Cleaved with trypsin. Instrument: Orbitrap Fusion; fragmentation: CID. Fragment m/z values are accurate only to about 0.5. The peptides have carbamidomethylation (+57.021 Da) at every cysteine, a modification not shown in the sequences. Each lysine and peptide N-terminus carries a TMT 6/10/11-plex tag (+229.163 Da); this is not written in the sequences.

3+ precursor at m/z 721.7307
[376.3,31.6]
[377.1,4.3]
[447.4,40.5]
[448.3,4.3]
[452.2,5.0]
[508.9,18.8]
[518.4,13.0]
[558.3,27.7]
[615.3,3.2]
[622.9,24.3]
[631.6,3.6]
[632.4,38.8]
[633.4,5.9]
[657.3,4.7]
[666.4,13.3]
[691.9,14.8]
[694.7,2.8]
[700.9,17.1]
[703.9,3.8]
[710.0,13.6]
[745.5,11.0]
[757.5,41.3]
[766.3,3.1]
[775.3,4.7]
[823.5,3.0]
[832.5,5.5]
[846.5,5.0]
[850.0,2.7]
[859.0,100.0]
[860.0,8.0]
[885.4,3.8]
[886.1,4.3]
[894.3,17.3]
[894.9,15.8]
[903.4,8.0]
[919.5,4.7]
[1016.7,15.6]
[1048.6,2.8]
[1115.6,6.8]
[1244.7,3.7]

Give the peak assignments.
376.3 = y1, 447.4 = y2, 448.3 = y2 isotope, 508.9 = b8^2, 518.4 = y3, 558.3 = b9^2, 615.3 = y4-NH3, 622.9 = b10^2, 632.4 = y4, 633.4 = y4 isotope, 657.3 = b11-H2O^2, 666.4 = b11^2, 700.9 = b12-H2O^2, 710.0 = b12^2, 745.5 = y5, 757.5 = b13-H2O^2, 775.3 = b5, 823.5 = b14^2, 832.5 = y6, 846.5 = b6, 859.0 = b15^2, 894.9 = b16^2, 903.4 = b7, 919.5 = y7, 1016.7 = b8, 1048.6 = y8, 1115.6 = b9, 1244.7 = b10

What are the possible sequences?
M[Oxidation]SPDVAGLVESSINAAK
How sure: confident, 99%
Could also be: n/a

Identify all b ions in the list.
b5, b6, b7, b8, b9, b10, b11, b12, b14, b15 and b16.